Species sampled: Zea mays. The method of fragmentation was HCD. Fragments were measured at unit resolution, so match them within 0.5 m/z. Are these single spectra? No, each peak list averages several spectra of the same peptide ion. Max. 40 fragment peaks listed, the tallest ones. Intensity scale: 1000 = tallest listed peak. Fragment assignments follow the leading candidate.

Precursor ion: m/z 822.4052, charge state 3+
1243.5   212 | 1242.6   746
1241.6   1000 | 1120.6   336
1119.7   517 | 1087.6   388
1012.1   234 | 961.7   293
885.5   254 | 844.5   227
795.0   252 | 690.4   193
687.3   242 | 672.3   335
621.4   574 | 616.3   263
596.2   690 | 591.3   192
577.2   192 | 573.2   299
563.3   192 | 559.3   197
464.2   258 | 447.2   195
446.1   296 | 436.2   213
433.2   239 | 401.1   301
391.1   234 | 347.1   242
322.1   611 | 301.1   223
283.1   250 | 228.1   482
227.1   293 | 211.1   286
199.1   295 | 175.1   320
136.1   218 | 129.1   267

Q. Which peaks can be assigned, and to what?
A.
mz,ion
175.1,y1
211.1,b2-17
228.1,b2
401.1,y3
563.3,y15(3+) or b10(2+)
616.3,y5
621.4,y11(2+)
687.3,y6
795.0,y14(2+)
844.5,y15(2+)
961.7,y17(2+)
1012.1,y18(2+)
1119.7,y20(2+)
1241.6,y11
1242.6,y11 13C

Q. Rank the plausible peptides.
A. VQSQTSM[+15.9949]VTM[+15.9949]VPESLQASKPER
Conf.: almost certain, 99%

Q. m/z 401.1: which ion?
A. Peak m/z 401.1 -> y3: the last 3 residues (PER), charge 1+.

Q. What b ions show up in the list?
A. b2.

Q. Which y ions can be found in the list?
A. y1, y3, y5, y6, y11, y14, y15, y17, y18 and y20.

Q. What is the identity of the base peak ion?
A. The peak at m/z 1241.6 comes from y11, that is, the last 11 residues (PESLQASKPER), charge 1+.